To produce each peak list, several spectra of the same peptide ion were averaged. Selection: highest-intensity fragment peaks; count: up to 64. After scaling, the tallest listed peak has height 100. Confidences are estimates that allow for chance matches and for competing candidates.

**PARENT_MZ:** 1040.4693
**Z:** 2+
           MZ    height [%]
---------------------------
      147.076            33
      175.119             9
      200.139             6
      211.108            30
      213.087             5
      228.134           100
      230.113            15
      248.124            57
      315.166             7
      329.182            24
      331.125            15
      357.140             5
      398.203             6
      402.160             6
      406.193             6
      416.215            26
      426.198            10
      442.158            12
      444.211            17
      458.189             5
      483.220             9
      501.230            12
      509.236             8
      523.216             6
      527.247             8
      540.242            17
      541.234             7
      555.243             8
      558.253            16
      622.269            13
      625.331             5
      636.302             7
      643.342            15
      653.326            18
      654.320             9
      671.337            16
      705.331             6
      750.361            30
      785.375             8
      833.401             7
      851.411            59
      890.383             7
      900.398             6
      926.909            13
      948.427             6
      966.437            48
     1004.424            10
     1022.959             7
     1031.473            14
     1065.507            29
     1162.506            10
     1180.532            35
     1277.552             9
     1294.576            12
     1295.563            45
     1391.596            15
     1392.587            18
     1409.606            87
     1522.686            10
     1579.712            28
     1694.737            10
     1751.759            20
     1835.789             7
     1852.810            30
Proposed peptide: VQTGDGINN(deam)DVDTKTDGTTQ
Probability: 0.70
Alternative assignments: VQTGDGIN(deam)NDVDTKTDGTTQ (0.30)
The site of the modification is ambiguous.
What each peak is, assuming the first:
147.076: y1
200.139: a2
211.108: b2-17
228.134: b2
230.113: y2-18
248.124: y2
329.182: b3
331.125: internal TGDG
402.160: internal QTGD
406.193: y4
458.189: internal INN(deam)D
483.220: b5-18
501.230: b5
540.242: b6-18
558.253: b6
622.269: y6
643.342: a7
653.326: b7-18
654.320: b7-18 isotope
671.337: b7
750.361: y7
785.375: b8
833.401: y8-18
851.411: y8
900.398: b9
926.909: y18(2+)
948.427: y9-18
966.437: y9
1031.473: p-18(2+)
1065.507: y10
1180.532: y11
1277.552: y12-18
1295.563: y12
1391.596: y13-18
1392.587: y13-17
1409.606: y13
1522.686: y14
1579.712: y15
1694.737: y16
1751.759: y17
1835.789: y18-17
1852.810: y18

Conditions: This sample is of Escherichia coli origin. Note that fragmentation was by HCD.